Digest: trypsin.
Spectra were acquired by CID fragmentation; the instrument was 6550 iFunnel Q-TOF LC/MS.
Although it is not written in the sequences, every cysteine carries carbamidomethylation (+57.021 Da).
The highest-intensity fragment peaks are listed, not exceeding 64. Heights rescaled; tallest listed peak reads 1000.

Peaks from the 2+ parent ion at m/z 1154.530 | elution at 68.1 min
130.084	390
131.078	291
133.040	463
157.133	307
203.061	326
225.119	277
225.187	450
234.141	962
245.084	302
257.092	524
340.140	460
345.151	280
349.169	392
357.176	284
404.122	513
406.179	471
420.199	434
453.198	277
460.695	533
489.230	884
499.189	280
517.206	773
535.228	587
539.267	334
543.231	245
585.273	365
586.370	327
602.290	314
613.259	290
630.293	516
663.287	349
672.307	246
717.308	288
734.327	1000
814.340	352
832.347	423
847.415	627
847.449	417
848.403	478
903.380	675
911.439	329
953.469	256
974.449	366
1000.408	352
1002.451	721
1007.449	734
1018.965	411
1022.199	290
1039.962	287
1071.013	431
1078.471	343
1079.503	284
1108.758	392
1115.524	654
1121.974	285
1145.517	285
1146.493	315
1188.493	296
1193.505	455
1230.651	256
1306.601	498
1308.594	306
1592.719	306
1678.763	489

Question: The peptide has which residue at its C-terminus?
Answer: Lysine, written K.

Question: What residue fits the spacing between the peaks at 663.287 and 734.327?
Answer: A gap of 71.040 fits alanine (A), residue mass 71.037.

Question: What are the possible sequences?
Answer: LCDQISDAVLDACLAQDADSK [near certain]

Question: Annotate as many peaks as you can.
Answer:
* 130.084 = y1-NH3
* 234.141 = y2
* 349.169 = y3
* 357.176 = internal DQI
* 404.122 = internal CDQ
* 499.189 = b4-H2O
* 517.206 = b4
* 535.228 = y5
* 602.290 = a5
* 613.259 = b5-NH3
* 630.293 = b5
* 663.287 = y6
* 717.308 = y7-NH3
* 734.327 = y7
* 814.340 = b7-H2O
* 832.347 = b7
* 847.415 = y8
* 903.380 = b8
* 1002.451 = b9
* 1007.449 = y9
* 1078.471 = y10
* 1115.524 = b10
* 1145.517 = precursor-H2O^2+
* 1193.505 = y11
* 1306.601 = y12
* 1678.763 = y16